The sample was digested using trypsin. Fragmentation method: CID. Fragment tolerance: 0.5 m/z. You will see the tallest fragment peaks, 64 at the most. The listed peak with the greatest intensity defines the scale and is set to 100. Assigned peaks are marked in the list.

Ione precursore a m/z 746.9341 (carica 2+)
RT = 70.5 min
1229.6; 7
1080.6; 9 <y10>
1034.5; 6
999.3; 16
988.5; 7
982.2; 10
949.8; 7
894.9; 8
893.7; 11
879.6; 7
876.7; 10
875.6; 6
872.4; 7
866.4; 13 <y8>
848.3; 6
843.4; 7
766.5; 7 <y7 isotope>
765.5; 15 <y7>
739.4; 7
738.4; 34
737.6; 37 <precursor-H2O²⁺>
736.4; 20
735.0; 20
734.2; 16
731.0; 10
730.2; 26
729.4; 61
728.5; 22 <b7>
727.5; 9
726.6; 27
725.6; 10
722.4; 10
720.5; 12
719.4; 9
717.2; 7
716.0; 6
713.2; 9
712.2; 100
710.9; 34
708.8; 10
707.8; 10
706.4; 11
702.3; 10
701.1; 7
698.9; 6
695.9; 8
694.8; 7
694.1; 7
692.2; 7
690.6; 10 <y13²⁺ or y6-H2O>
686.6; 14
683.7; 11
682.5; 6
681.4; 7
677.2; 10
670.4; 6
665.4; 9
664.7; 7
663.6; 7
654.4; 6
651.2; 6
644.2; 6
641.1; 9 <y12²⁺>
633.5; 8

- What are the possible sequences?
  LVTVDVTGTLLAYK
Match confidence: very strong

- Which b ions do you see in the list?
  b7.

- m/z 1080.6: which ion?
  The signal at m/z 1080.6 corresponds to y10, namely the last 10 residues (DVTGTLLAYK), charge 1+.

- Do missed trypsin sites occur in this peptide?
  No missed sites.

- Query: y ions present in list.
  y7, y8, y10 and y12.